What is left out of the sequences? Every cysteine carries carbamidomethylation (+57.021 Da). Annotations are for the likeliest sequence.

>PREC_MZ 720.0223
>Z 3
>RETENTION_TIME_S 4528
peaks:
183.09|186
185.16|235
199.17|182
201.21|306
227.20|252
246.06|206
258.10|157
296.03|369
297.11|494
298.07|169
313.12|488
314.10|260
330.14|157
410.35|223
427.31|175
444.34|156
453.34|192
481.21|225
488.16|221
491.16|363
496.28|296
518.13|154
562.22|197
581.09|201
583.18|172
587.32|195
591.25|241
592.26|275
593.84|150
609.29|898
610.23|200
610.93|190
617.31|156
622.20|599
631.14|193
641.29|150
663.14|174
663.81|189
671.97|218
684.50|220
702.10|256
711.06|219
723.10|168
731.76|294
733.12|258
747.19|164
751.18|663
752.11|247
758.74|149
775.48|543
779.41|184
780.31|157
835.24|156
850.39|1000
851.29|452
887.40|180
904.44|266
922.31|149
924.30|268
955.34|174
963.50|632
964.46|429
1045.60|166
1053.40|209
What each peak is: y5 491.16; y5++ 246.06; y6 +M 622.20; y7 +E 751.18; y8 +V 850.39; y9 +I 963.50; y10++ +C 562.22; y14++ 775.48; b3 +QAL 313.12; b5 +PA 481.21; b6 +Q 609.29; b9 +PES 922.31; b10++ +L 518.13; y2-H2O 258.10; b6-H2O 591.25; b6-NH3 592.26; b9-H2O 904.44; b6 isotope 610.23; y7 isotope 752.11; y8 isotope 851.29; y9 isotope 964.46
Call: QALPAQPESLCIVEMGGTEK
ID confidence: near certain, 99%
Formula: C91H152N24O32S2 | Error: +0.2 ppm | Matched intensity: 48% | Backbone bonds with an ion: 10 of 19 | Protein: Splicing factor 3B subunit 3 (Sf3b3, Q921M3) | Location: 631-650 | Species: Mus musculus | Precursor neutral mass: 2157.045 Da | Specificity: one end was not made by the enzyme | Order not fixed by the main ion series: Q1-L3, P4-A5, P7-S9, G16-K20

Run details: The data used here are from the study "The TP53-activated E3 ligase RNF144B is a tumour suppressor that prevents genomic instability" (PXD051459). Organism: Mus musculus. Sample details: material: oncogene-expressing (E1A, HRas G12V) mouse embryonic fibroblasts; genotype: Rnf144b knockdown (shRNA); medium: DMEM with 10% FBS. Protein digestion was performed with trypsin. These are HCD spectra acquired on Orbitrap Eclipse. Low-resolution MS/MS; allow 0.5 m/z on fragment masses.